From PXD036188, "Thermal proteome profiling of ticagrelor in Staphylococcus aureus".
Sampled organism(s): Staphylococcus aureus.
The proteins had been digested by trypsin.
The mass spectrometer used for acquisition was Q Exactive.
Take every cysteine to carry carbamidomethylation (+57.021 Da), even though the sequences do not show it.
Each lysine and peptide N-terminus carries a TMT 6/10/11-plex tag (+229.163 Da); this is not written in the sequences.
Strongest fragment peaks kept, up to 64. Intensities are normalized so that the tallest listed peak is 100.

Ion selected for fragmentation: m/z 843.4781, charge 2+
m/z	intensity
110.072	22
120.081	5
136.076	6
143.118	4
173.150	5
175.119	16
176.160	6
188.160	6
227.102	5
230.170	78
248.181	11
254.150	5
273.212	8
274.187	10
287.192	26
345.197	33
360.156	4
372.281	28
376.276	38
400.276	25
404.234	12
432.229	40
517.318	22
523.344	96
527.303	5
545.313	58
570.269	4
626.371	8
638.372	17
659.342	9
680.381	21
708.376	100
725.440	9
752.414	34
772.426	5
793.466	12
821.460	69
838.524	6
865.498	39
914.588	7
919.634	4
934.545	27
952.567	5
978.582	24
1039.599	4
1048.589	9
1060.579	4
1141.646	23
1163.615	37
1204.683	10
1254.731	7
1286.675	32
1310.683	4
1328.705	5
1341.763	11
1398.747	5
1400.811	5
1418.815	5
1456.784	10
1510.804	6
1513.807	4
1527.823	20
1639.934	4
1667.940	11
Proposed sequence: DSLYIINDFK
P(correct): 99%
PTMs: only the fixed ones; Share of listed intensity explained: 69%; Cleavages seen: 9 of 9; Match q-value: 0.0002; From protein: Type VII secretion system protein EssC (essC, Q932J9); Residues: 1373-1382; Protein's organism: Staphylococcus aureus; Observed mass: 1684.942 Da; Order not fixed by the main ion series: none
Annotation: [(120.081, "immonium F"), (136.076, "immonium Y"), (230.170, "tag ion"), (345.197, "b(1)"), (376.276, "y(1)"), (404.234, "a(2)"), (432.229, "b(2)"), (517.318, "a(3)"), (523.344, "y(2)"), (527.303, "b(3)-18"), (545.313, "b(3)"), (638.372, "y(3)"), (680.381, "a(4)"), (708.376, "b(4)"), (752.414, "y(4)"), (793.466, "a(5)"), (821.460, "b(5)"), (865.498, "y(5)"), (934.545, "b(6)"), (978.582, "y(6)"), (1048.589, "b(7)"), (1141.646, "y(7)"), (1163.615, "b(8)"), (1254.731, "y(8)"), (1310.683, "b(9)"), (1341.763, "y(9)")]